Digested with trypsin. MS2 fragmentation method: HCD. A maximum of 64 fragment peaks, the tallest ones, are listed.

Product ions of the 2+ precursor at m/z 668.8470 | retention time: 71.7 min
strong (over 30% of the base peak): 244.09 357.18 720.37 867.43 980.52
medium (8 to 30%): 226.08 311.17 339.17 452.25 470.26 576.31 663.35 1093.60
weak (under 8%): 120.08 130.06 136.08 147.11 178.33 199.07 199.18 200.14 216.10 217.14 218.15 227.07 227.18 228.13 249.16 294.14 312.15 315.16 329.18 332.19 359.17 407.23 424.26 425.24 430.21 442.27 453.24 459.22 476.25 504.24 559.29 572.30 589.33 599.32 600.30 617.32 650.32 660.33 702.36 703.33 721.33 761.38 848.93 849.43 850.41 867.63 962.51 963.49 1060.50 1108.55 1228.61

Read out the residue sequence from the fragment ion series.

In neutral form, the 2+ precursor at m/z 668.8470 has a mass of 1335.679 Da.

y-ion ladder, read starting at the C-terminus, from H2O plus a proton (19.018):
y1 147.11: +128.09 = K
y2 218.15: +71.04 = A
y3 332.19: +114.04 = N
y5 576.31: +244.12 = a gap consistent with F + P, or L/I + M
y6 663.35: +87.04 = S
y7 720.37: +57.02 = G
y8 867.43: +147.06 = F
y9 980.52: +113.09 = L/I
y10 1093.60: +113.08 = L/I
Delta mass, final y ion to intact peptide (MH+): 243.09 = a gap consistent with D + Q, or E + N, or G + W

Stepping through the b ions from the N-terminus, beginning from a proton (1.007):
b2 244.09: +243.08 = a gap consistent with D + Q, or E + N, or G + W
b3 357.18: +113.09 = L/I
b4 470.26: +113.08 = L/I
b5 617.32: +147.06 = F
b7 761.38: +144.06 = a gap consistent with G + S

Putting the steps together: (243.08 Da)LLFGS(244.12 Da)NAK. This is not a full sequence. Leu and Ile weigh the same, so both are written L.

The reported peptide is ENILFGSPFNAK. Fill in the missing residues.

- EN: calculated 243.086, observed 243.08
- PF: calculated 244.121, observed 244.12
Peptide mass: 1335.682 Da (calculated).

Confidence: firm, 99%
Annotated peaks: y1 = 147.11; y2 = 218.15; y3 = 332.19; y5 = 576.31; y6 = 663.35; y7 = 720.37; y8 = 867.43; y9 = 980.52; y10 = 1093.60; b2 = 244.09; b3 = 357.18; b4 = 470.26; b5 = 617.32; b7 = 761.38; y2-H2O = 200.14; y3-NH3 = 315.16; y5-NH3 = 559.29; y7-H2O = 702.36; y7-NH3 = 703.33; y8-H2O = 849.43; y8-NH3 = 850.41; y9-H2O = 962.51; y9-NH3 = 963.49; b2-H2O = 226.08; b2-NH3 = 227.07; b3-H2O = 339.17; b4-H2O = 452.25; b4-NH3 = 453.24; b5-H2O = 599.32; b5-NH3 = 600.30; a2 = 216.10; a3 = 329.18; a4 = 442.27; a5 = 589.33; p-NH3++ = 660.33; int(IL-CO) = 199.18; int(IL) = 227.18; int(NI) = 228.13; int(PFN) = 359.17; int(PFNA) = 430.21; immonium F = 120.08